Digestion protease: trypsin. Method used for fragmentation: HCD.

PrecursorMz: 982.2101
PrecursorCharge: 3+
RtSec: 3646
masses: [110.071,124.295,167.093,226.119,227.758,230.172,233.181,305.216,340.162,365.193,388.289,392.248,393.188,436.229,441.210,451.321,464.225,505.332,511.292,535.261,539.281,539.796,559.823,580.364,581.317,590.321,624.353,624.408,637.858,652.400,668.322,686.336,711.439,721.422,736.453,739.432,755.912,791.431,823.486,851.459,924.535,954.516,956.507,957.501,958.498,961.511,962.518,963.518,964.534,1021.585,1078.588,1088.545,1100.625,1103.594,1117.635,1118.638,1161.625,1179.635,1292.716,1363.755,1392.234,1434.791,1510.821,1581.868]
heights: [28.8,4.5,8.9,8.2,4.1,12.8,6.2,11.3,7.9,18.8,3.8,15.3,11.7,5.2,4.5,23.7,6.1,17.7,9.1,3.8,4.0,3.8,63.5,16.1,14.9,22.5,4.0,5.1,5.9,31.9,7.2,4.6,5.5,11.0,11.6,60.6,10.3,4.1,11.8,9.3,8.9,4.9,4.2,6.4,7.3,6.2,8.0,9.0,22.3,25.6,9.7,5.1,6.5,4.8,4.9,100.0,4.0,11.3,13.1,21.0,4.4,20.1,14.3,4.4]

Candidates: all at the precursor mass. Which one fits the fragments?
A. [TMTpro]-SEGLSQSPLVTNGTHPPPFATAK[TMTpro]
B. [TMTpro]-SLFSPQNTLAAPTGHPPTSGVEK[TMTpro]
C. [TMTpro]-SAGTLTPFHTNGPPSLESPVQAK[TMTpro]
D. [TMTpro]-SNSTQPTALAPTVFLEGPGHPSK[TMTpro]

B, namely [TMTpro]-SLFSPQNTLAAPTGHPPTSGVEK[TMTpro]. Matches (b and y ions) = 3 for A, 24 for B, 2 for C and 2 for D.

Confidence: 0.99
Interpreted peaks: imm. H = 110.071, internal PQ = 226.119, tag ion = 305.216, internal PQN = 340.162, b1 = 392.248, internal PTGH = 393.188, internal PQNT = 441.210, y1 = 451.321, b2 = 505.332, y7++ = 511.292, internal PPTSGV = 539.281, y8++ = 559.823, y2 = 580.364, a3 = 624.408, b3 = 652.400, a4 = 711.439, b4-H2O = 721.422, y4 = 736.453, b4 = 739.432, y12++ = 755.912, y13++ = 791.431, y5 = 823.486, y6 = 924.535, b16++ = 962.518, y7 = 1021.585, b7 = 1078.588, y8-H2O = 1100.625, y19++ = 1103.594, y8 = 1118.638, b8-H2O = 1161.625, b8 = 1179.635, b9 = 1292.716, b10 = 1363.755, b11 = 1434.791, y12 = 1510.821, y13 = 1581.868